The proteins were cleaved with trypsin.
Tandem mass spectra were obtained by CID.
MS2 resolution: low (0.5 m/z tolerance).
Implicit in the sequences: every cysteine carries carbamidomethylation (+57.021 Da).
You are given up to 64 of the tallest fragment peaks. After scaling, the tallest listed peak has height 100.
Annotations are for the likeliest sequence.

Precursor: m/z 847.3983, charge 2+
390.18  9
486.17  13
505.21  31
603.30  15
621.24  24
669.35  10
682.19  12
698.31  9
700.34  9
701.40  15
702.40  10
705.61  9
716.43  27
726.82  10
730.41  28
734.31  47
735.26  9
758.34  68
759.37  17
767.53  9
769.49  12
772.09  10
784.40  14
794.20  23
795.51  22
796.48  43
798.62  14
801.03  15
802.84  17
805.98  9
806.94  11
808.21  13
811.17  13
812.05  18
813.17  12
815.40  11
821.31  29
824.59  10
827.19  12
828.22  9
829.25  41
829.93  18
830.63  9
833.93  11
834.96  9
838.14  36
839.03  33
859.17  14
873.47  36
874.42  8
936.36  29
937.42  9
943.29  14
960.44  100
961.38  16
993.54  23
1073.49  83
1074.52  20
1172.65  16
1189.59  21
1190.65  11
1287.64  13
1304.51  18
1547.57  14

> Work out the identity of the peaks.
y3 +NEK (390.18), y4 +D (505.21), y6 +PV (701.40), y7 +G (758.34), y8 +D (873.47), y9 +S (960.44), y10 +L (1073.49), y11 +V (1172.65), y12 +D (1287.64), y14²⁺ +AT (730.41), y15²⁺ +Y (812.05), b6 (621.24), b7 +L (734.31), b8 +S (821.31), b9 +D (936.36), b10 +G (993.54), b12 +PV (1189.59), b13 +D (1304.51), b15 +NE (1547.57), b6-H2O (603.30), b7-H2O (716.43), precursor-H2O²⁺ (838.14), b7 isotope (735.26), y7 isotope (759.37), y8 isotope (874.42), b9 isotope (937.42), y9 isotope (961.38), y10 isotope (1074.52), b12 isotope (1190.65)

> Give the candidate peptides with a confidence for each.
AYATDVLSDGPVDNEK
Chance of being right: 99%

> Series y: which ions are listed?
y3, y4, y6, y7, y8, y9, y10, y11, y12, y14 and y15.

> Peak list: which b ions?
b6, b7, b8, b9, b10, b12, b13 and b15.

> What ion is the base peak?
At m/z 960.44: y9, corresponding to the last 9 residues (SDGPVDNEK), charge 1+.

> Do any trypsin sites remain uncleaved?
There are none.